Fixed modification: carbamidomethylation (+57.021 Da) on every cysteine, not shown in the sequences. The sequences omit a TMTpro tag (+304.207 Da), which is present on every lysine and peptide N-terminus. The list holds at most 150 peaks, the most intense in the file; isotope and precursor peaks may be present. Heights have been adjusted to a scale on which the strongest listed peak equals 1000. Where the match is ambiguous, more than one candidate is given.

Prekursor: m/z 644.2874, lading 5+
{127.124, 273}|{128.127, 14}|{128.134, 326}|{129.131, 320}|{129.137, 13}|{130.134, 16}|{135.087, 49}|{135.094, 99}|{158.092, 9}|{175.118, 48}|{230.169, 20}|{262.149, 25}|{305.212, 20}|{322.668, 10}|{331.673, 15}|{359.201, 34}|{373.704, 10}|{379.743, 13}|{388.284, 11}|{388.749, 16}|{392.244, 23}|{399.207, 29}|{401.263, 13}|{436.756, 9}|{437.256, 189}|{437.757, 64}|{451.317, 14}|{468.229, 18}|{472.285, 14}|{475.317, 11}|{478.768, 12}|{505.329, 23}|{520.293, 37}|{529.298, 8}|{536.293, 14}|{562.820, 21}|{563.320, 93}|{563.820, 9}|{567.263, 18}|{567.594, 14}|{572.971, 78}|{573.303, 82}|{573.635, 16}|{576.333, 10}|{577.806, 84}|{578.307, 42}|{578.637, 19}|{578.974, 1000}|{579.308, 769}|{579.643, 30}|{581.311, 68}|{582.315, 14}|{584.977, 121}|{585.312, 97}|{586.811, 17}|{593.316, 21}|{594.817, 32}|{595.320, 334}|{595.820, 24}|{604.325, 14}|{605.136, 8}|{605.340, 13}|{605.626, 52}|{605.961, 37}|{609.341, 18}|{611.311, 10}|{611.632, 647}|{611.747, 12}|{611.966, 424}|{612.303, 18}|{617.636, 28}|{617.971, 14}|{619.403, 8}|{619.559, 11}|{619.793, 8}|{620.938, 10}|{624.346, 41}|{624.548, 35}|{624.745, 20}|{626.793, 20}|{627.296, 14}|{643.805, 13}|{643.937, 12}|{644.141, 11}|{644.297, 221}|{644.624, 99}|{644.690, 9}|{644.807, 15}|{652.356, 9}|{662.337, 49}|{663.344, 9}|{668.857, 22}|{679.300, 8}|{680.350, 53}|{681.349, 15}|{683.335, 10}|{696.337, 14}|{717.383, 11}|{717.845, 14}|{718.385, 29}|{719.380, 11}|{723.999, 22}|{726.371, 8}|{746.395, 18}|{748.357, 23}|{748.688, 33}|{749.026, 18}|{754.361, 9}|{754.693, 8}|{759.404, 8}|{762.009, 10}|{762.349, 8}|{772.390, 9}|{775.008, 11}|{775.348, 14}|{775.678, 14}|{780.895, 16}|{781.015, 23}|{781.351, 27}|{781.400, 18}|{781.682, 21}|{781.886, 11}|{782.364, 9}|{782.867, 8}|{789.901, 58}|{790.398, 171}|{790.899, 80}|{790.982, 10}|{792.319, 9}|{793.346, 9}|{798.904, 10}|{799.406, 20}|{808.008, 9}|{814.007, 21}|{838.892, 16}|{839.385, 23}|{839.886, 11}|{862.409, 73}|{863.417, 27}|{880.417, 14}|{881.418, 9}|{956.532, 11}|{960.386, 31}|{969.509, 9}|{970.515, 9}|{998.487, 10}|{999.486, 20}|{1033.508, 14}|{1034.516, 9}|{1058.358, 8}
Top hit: SGSGSVGN(+0.98)GS(+79.97)SRYSPSQNS(+79.97)PIHHIPSR
Conf.: low
Close rivals: SGSGSVGNGSSRYS(+79.97)PSQNS(+79.97)PIHHIPSR via the M+1 peak [very low]
Observed mass: 3216.401 Da
What each peak is for the leading candidate:
y1+ +R	175.118
y2+ +S	262.149
y3+ +P	359.201
y4+ +I	472.285
y5+ +H	609.341
y6+ +H	746.395
y6++	373.704
y8+ +PI	956.532
y8++	478.768
b1+ +S	392.244
b3+ +GS	536.293
b4+ +G	593.316
b5+ +S	680.350
y1-NH3+	158.092
y13-H3PO4++	726.371
b5-H2O+	662.337
a5+	652.356
tag ion	305.212
tag reporter	127.124
tag reporter	128.127
tag reporter	128.134
tag reporter	129.131
tag reporter	129.137
tag reporter	130.134
b5-H2O+ 13C	663.344
b5+ 13C	681.349

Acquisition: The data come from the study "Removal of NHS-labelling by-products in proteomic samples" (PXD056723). Species listed for the study: Homo sapiens and Bos taurus. Experimental condition: strain: Expi293; material: cell line tryptic peptides; treatment: pooled quench conditions; extract: phosphopeptide enriched (Zr IMAC); pooled channels: Tris, hydroxylamine, methylamine quench. The protease used was trypsin. Setup: Orbitrap Ascend, HCD.